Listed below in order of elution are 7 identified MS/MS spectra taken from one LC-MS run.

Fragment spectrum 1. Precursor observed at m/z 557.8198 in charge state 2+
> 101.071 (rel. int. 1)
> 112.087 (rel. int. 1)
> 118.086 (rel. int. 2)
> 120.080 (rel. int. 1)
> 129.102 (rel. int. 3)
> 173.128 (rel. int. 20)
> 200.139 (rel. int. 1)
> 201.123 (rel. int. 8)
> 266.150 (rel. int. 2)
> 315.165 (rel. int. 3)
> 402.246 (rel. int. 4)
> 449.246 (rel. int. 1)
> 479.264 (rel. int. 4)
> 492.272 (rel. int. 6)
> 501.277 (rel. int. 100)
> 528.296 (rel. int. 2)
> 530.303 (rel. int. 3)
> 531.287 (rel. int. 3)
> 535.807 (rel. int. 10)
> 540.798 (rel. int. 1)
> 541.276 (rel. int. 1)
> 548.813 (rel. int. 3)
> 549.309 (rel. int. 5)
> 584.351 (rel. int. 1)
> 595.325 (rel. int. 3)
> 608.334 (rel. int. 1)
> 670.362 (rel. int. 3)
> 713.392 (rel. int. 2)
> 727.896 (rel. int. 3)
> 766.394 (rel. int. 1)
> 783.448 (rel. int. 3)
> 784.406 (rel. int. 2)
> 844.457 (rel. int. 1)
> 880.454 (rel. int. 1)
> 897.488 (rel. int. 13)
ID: TVNLREGGRL (99%)
Calculated mass: 1113.6255 Da
Precursor neutral mass: 1113.625 Da
Ions assigned: a2 at 173.128, y8-NH3 at 897.488, b2 at 201.123, b9 2+ at 492.272, p-NH3 2+ at 549.309, y4 at 402.246, b3 at 315.165, p-H2O 2+ at 548.813, y6-NH3 at 670.362, y5 at 531.287, y7-NH3 at 783.448, b6 at 713.392, y5 2+ at 266.150, y8-NH3 2+ at 449.246, b5 at 584.351, R-NH3 immonium at 112.087

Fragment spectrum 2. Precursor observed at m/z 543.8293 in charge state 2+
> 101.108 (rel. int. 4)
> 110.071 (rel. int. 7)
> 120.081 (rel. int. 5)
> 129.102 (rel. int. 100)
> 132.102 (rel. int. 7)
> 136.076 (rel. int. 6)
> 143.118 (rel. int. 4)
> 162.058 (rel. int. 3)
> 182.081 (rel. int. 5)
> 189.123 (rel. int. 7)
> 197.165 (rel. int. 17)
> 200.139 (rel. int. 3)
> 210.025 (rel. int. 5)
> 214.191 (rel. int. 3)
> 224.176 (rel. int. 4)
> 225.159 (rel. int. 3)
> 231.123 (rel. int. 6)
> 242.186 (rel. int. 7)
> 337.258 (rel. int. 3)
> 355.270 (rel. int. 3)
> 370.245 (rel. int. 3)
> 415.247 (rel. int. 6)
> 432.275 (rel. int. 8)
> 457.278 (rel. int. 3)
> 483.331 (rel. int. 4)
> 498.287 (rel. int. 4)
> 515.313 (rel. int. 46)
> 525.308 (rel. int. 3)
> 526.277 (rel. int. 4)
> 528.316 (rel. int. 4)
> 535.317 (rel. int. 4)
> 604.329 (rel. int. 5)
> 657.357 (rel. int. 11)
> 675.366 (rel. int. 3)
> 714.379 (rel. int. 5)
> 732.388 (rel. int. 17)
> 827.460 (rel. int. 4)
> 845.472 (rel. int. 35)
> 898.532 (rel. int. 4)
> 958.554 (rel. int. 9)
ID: KILGAKSAEGL (99%)
Calculated mass: 1085.6445 Da
Precursor neutral mass: 1085.644 Da
Ions assigned: y9 at 845.472, y8 at 732.388, y7-H2O at 657.357, y10 at 958.554, b2 at 242.186, y1 at 132.102, y2 at 189.123, y8-H2O at 714.379, y6 at 604.329, b2-H2O at 224.176, p-NH3 2+ at 535.317, a1 at 101.108, y9-H2O at 827.460, b9 at 898.532, b5 at 483.331, b3 at 355.270, y7 at 675.366, a2 at 214.191, b3-H2O at 337.258, b2-NH3 at 225.159, internal-LGAK at 370.245

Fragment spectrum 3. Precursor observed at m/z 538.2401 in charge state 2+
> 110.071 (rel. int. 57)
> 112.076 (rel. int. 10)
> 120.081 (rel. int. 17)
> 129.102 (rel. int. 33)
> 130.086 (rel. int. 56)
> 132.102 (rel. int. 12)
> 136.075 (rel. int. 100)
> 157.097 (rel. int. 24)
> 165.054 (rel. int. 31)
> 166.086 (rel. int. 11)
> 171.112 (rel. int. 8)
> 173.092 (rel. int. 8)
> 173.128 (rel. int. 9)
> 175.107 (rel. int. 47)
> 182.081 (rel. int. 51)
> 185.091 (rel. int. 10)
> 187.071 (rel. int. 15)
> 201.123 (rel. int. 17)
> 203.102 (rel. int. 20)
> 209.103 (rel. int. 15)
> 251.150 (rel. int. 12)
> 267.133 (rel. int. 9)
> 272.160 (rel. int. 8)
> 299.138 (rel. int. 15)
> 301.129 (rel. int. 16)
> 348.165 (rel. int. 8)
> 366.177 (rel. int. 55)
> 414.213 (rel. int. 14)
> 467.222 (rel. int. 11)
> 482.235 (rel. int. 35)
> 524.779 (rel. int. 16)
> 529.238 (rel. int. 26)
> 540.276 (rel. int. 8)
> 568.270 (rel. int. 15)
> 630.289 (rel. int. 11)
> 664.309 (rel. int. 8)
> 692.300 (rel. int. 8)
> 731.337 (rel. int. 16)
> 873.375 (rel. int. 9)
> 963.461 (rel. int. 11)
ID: TTDLHYYY (99%)
Calculated mass: 1074.4658 Da
Precursor neutral mass: 1074.466 Da
Ions assigned: Y immonium at 136.075, H immonium at 110.071, internal-DLH at 366.177, y1 at 182.081, a2 at 175.107, p-H2O 2+ at 529.238, b2 at 203.102, b6 at 731.337, internal-HY at 301.129, b5 at 568.270, internal-LHY at 414.213, internal-LH at 251.150, internal-TDLH at 467.222, b2-H2O at 185.091, y6 at 873.375, a5 at 540.276

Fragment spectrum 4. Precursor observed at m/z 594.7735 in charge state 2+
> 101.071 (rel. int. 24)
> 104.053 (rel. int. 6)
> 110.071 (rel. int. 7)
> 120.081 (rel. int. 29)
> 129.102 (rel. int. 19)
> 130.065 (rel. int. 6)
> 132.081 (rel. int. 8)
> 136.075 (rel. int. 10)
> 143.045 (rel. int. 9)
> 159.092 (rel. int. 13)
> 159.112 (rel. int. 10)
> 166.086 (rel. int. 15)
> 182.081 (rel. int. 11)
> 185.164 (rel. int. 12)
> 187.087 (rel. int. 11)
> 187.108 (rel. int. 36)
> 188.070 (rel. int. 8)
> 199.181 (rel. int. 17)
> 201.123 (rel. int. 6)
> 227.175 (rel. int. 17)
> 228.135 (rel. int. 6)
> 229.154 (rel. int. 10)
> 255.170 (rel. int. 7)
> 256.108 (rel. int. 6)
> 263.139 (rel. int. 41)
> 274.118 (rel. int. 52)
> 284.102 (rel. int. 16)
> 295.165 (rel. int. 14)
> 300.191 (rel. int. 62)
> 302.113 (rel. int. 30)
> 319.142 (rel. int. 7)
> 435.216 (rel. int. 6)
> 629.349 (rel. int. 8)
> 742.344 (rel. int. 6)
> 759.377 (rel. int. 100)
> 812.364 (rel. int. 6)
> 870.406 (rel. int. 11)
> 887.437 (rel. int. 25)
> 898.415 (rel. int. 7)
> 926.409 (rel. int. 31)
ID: DWQPRENPF (99%)
Calculated mass: 1187.5360 Da
Precursor neutral mass: 1187.532 Da
Ions assigned: y6 at 759.377, a2 at 274.118, y2 at 263.139, b7 at 926.409, b2 at 302.113, F immonium at 120.081, y7 at 887.437, Q immonium at 101.071, b2-H2O at 284.102, y1 at 166.086, W immonium at 159.092, y7-NH3 at 870.406, a7 at 898.415, y7-H2O 2+ at 435.216, y6-NH3 at 742.344, b6 at 812.364

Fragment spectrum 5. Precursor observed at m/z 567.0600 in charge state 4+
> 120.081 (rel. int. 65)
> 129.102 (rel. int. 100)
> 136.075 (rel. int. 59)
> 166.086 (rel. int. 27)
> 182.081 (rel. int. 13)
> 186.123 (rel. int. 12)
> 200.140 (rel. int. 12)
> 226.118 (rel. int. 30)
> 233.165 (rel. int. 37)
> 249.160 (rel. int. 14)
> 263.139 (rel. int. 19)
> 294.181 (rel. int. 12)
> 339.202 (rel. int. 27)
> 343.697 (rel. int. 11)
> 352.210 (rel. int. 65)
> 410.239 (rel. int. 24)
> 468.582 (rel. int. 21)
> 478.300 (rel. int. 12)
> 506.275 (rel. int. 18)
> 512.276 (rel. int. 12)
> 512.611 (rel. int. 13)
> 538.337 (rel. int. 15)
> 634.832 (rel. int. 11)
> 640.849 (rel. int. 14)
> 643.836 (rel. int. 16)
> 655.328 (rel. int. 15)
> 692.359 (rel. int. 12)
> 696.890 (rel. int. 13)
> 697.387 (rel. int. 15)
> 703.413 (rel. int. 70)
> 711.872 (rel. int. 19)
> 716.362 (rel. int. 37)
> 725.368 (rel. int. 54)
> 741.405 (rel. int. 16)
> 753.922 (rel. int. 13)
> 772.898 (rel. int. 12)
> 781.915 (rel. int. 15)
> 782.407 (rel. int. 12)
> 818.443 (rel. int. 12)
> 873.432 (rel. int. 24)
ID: ESAKKQSGGKVADYIPQLAKF (90%)
Calculated mass: 2264.2165 Da
Precursor neutral mass: 2264.211 Da
Ions assigned: y6 at 703.413, y6 2+ at 352.210, F immonium at 120.081, Y immonium at 136.075, b14 2+ at 725.368, b14-H2O 2+ at 716.362, internal-PQ at 226.118, y1 at 166.086, internal-IPQ at 339.202, b9 at 873.432, internal-PQLA at 410.239, b13 2+ at 643.836, b6-NH3 at 655.328, y12 2+ isotope at 697.387, internal-PQLAK at 538.337, b15 2+ at 781.915, y12 2+ at 696.890, y14 2+ at 753.922, y4 at 478.300, internal-GK at 186.123, y2 at 294.181, internal-AK at 200.140, b15-H2O 2+ at 772.898, b13-H2O 2+ at 634.832, y6-NH3 2+ at 343.697

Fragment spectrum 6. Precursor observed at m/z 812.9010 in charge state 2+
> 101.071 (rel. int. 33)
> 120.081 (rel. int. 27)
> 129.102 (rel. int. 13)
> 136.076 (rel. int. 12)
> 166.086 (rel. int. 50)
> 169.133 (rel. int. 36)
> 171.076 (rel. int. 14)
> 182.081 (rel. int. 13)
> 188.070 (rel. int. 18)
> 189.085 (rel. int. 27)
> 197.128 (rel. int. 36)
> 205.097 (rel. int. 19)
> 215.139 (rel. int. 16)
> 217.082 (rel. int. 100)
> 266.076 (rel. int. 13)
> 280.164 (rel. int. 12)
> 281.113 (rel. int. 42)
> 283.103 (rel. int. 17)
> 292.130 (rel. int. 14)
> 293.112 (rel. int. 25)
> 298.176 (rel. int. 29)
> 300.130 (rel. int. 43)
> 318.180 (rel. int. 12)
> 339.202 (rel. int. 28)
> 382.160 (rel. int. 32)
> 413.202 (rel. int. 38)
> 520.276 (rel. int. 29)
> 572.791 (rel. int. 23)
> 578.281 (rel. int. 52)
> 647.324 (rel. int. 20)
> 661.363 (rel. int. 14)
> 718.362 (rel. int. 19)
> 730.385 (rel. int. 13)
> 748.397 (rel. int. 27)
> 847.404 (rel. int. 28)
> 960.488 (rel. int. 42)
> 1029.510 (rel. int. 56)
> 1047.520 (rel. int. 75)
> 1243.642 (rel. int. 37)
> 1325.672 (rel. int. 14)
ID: NGQPIHAELSPVTDF (99%)
Calculated mass: 1623.7893 Da
Precursor neutral mass: 1623.787 Da
Ions assigned: internal-TD at 217.082, b10 at 1047.520, b10-H2O at 1029.510, y5 at 578.281, y1 at 166.086, b3 at 300.130, y2 at 281.113, b9 at 960.488, internal-PVTD at 413.202, b12 at 1243.642, internal-PV at 197.128, internal-PV-CO at 169.133, Q immonium at 101.071, y3 at 382.160, internal-LSP at 298.176, b8 at 847.404, internal-QPI at 339.202, F immonium at 120.081, internal-TD-CO at 189.085, b11 2+ at 572.791, b6 at 647.324, b7 at 718.362, b3-NH3 at 283.103, internal-PIHAEL at 661.363, y12 at 1325.672, internal-LSP-H2O at 280.164

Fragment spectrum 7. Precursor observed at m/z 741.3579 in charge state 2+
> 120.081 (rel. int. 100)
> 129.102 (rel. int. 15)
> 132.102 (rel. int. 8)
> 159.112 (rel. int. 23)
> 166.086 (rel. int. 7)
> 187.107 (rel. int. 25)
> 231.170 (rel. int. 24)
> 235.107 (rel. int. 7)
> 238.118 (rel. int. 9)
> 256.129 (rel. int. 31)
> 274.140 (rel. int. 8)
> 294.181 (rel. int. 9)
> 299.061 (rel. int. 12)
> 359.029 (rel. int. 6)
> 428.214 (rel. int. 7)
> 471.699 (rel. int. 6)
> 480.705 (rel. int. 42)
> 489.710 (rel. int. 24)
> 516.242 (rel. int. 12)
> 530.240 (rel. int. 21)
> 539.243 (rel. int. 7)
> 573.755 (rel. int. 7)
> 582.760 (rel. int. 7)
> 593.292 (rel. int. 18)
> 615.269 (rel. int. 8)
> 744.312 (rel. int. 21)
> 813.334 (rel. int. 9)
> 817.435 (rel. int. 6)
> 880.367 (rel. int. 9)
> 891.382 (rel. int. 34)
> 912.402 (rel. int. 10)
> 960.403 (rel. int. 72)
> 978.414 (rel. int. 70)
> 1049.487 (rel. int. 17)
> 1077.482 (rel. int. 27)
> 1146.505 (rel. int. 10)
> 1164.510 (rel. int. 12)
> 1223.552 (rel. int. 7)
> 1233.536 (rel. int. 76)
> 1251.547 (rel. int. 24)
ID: DLRDDEFSVSSVL (99%)
Calculated mass: 1480.7046 Da
Precursor neutral mass: 1480.701 Da
Ions assigned: F immonium at 120.081, b11-H2O at 1233.536, b8-H2O at 960.403, b8 at 978.414, b8-H2O 2+ at 480.705, b7 at 891.382, internal-SVS-H2O at 256.129, b9 at 1077.482, internal-SV at 187.107, b8 2+ at 489.710, y2 at 231.170, b11 at 1251.547, internal-SV-CO at 159.112, b9-H2O 2+ at 530.240, b6 at 744.312, a9 at 1049.487, b10 at 1164.510, b10-H2O at 1146.505, y1 at 132.102, internal-SVS at 274.140, b5 at 615.269, b9 2+ at 539.243, internal-FS at 235.107, a11 at 1223.552, b10 2+ at 582.760, b10-H2O 2+ at 573.755

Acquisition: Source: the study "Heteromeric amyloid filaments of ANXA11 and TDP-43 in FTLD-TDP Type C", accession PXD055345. Organism: Homo sapiens. Conditions of this sample: material: prefrontal cortex, sarkosyl-insoluble filament extract; clinical group: FTLD-TDP type C; extract: sarkosyl-insoluble, chymotrypsin digest; fraction: 2. The protease here was chymotrypsin. Peptides were fragmented with HCD and the spectra were recorded on Q Exactive Plus.